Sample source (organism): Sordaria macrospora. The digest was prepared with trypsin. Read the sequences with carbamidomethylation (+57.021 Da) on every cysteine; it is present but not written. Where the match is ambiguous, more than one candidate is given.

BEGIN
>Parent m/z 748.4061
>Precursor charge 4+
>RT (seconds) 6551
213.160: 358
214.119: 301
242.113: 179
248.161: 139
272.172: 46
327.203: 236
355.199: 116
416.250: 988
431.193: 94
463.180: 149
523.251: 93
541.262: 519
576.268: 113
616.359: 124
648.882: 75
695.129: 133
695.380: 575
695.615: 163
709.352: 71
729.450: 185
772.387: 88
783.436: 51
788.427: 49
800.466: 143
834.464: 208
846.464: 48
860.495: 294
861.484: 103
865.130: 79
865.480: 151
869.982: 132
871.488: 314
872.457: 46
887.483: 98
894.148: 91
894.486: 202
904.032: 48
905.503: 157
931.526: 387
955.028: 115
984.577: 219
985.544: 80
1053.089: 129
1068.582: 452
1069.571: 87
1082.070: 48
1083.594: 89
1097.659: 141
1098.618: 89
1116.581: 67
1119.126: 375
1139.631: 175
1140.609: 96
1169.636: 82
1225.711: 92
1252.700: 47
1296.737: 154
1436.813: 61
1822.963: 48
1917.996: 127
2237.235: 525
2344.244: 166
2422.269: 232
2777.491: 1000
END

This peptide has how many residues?
It has 29 residues.

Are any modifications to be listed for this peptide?
Modifications to report: none.

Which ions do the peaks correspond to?
248.161 is y2 | 416.250 is y4 | 616.359 is y6 | 729.450 is y7 | 860.495 is y8 | 931.526 is y9 | 1068.582 is y10 | 1139.631 is y11 | 1252.700 is y12 | 1436.813 is y14 | 783.436 is y15(2+) | 904.032 is y17(2+) | 2237.235 is y21 | 1119.126 is y21(2+) | 865.130 is y25(3+) | 894.148 is y26(3+) | 2777.491 is y27 | 695.129 is y27(4+) | 214.119 is b2 | 242.113 is internal PSG | 355.199 is internal PSGL | 431.193 is internal PAFD | 541.262 is internal PSGLGE | 894.486 is y26(3+) iso1

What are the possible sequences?
  NVPSGLGEPAFDKLEALLAHAMLSIPATK - 0.99